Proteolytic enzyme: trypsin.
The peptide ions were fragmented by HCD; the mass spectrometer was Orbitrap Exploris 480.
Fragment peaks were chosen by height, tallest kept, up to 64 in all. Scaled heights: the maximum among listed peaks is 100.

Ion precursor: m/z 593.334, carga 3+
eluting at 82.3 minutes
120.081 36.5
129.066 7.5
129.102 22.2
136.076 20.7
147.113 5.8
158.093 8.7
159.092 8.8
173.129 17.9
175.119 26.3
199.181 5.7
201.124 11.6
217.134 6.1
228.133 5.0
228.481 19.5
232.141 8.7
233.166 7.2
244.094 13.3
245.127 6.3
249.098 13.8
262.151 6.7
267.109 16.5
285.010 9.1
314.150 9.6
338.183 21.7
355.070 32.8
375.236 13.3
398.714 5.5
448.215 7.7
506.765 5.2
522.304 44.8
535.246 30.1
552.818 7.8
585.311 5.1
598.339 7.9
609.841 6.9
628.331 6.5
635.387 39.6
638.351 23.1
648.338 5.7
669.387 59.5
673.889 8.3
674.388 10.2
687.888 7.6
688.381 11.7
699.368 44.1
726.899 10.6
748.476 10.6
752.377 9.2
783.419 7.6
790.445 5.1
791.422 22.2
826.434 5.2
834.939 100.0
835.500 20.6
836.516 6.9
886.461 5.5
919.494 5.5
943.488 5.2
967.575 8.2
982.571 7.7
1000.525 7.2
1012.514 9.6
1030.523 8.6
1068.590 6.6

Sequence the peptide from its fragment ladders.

Taking the precursor at m/z 593.334 with its charge of 3+, we get a neutral mass of 1776.980 Da.

y series, C-terminal end first, starting from the mass of water plus a proton (19.018):
y1 175.119: +156.101 = R
y2 262.151: +87.032 = S
y3 375.236: +113.085 = L/I
y4 522.304: +147.068 = F
y5 635.387: +113.083 = L/I
y6 748.476: +113.089 = L/I
y7 835.500: +87.024 = S
y8 982.571: +147.071 = F
Difference between MH+ and the last y ion: 795.42 = a stretch of undetermined residues

b series, read from the N-terminus, beginning at a proton (1.007):
b? 129.066: +128.059 = a mass that would fit Q, or A + G
b? 628.331: +499.265 = a stretch of undetermined residues
b? 699.368: +71.037 = A
b? 943.488: +244.120 = a mass that would fit F + P, or L/I + M
b? 1030.523: +87.035 = S

Across the two ladders, b 699.368 to the complement of y 982.571: 97.06 = P

Together the steps give [128.059 Da][499.265 Da]APFSLLFLSR, with each open stretch written as its mass. Leu and Ile weigh the same, so both are written L.

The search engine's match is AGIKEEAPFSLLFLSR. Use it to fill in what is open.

Gap 128.059 -> AG (128.059)
Gap 499.265 -> IKEE (499.264)
Peptide mass: 1776.977 Da (calculated).

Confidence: 99%
Fragment annotation:
ion	m/z
y1+	175.119
y2+	262.151
y3+	375.236
y4+	522.304
y5+	635.387
y6+	748.476
y7+	835.500
y8+	982.571
b2+	129.066
b6+	628.331
b7+	699.368
b8++	398.714
b9+	943.488
b10+	1030.523
y1-NH3+	158.093
y2-NH3+	245.127
b10-H2O+	1012.514
b10-H2O++	506.765
Imm-F	120.081